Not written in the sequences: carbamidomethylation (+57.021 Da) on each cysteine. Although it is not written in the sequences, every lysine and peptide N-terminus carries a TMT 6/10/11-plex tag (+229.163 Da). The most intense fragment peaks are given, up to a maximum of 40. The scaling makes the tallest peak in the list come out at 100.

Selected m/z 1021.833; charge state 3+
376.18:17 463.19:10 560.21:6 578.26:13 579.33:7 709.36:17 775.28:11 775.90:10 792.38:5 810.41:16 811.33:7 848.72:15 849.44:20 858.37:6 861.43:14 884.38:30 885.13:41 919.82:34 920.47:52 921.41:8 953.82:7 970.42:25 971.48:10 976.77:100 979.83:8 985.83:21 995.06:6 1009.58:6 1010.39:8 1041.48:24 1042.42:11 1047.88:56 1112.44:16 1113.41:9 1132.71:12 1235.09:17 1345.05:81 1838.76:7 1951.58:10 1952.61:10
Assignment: ATLDDIFNDEWFAAIAACTMDSK
Match probability: 0.99
Other contenders: none close
PTMs: only the fixed ones; Chemical formula: C130[13C]8H209N29[15N]2O43S2; Calculated mass: 3062.4771 Da; Share of listed intensity explained: 67%; Neutral mass: 3062.477 Da; Residues whose order the peaks leave open: A1-I6, F7-W11
Assigned peaks: y1 = 376.18; y2 = 463.19; y3 = 578.26; y4 = 709.36; y5 = 810.41; y6 = 970.42; y7 = 1041.48; y8 = 1112.44; b6 = 858.37; b11^2 = 775.28; b12^2 = 848.72; b13^2 = 884.38; b14 = 1838.76; b14^2 = 919.82; b15^2 = 976.77; b17^2 = 1047.88; b22^2 = 1345.05; y5-H2O = 792.38; y3 iso1 = 579.33; y5 iso1 = 811.33; y6 iso1 = 971.48; y7 iso1 = 1042.42; y8 iso1 = 1113.41

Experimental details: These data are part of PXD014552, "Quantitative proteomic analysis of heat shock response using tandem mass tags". In terms of species, the sample is from Saccharomyces cerevisiae. Experimental condition: run type: fraction series; method: TMT 2-plex, multinotch SPS-MS3, Orbitrap Fusion; fraction: super-fraction 11. Fragment tolerance: 0.5 m/z.